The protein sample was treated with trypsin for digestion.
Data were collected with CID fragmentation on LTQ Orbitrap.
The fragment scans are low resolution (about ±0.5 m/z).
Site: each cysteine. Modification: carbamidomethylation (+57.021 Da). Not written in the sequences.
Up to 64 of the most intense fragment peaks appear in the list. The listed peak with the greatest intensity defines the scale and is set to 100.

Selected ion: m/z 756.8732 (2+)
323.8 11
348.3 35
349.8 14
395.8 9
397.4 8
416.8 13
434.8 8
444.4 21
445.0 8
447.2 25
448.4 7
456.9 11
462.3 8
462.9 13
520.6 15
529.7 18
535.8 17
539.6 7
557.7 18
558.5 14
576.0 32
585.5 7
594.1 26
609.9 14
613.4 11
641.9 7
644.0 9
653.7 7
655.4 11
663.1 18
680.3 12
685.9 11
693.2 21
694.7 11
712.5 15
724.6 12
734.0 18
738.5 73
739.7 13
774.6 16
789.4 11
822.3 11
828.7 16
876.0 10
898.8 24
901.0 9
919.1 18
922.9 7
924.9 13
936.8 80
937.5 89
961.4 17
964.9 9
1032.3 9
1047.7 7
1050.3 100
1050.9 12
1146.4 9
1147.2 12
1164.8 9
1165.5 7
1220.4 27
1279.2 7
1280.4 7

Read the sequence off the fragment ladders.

Taking the precursor at m/z 756.8732 with its charge of 2+, we get a neutral mass of 1511.732 Da.

Series: y; read from: C-terminus; start: water plus a proton (19.018):
y ion 348.3: +329.3 = a stretch of undetermined residues
y ion 447.2: +98.9 = V
y ion 594.1: +146.9 = tentatively F, or M(+15.99)
y ion 693.2: +99.1 = V
y ion 822.3: +129.1 = E
y ion 937.5: +115.2 = D
y ion 1050.3: +112.8 = L/I
y ion 1220.4: +170.1 = a gap that could be A + V, or G + L/I
MH+ minus the last y ion: 292.3 = a gap that could be E + Y

The b series is read from the N-terminus and starts from a proton (1.007):
b ion 349.8: +348.8 = a gap that could be W + Y
b ion 462.9: +113.1 = L/I
b ion 576.0: +113.1 = L/I
b ion 1165.5: +589.5 = a stretch of undetermined residues
b ion 1279.2: +113.7 = N
Step from the last b ion to MH+ less water: 215.5 = a gap that could be K/Q + S, or N + T

Given the precursor mass, the b ion at 349.8 and the y ion at 1220.4 break bonds that are 56.5 apart: G

Result: (292.3 Da)GLLDEV(146.9 Da)VN(215.5 Da), incomplete where a mass is shown. L is written for L/I.

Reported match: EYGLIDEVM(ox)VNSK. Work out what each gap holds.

292.3 = EY (calculated 292.106)
146.9 = M(ox) (calculated 147.035)
215.5 = SK (calculated 215.127)
The peptide's calculated mass is 1511.718 Da.

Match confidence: very strong
What each peak is:
348.3 y3
349.8 b3
445.0 b4-18
447.2 y4
448.4 y4+i
462.9 b4
576.0 b5
594.1 y5
693.2 y6
822.3 y7
937.5 y8
1032.3 y9-18
1050.3 y9
1146.4 y10-17
1147.2 b10-18
1165.5 b10
1220.4 y11
1279.2 b11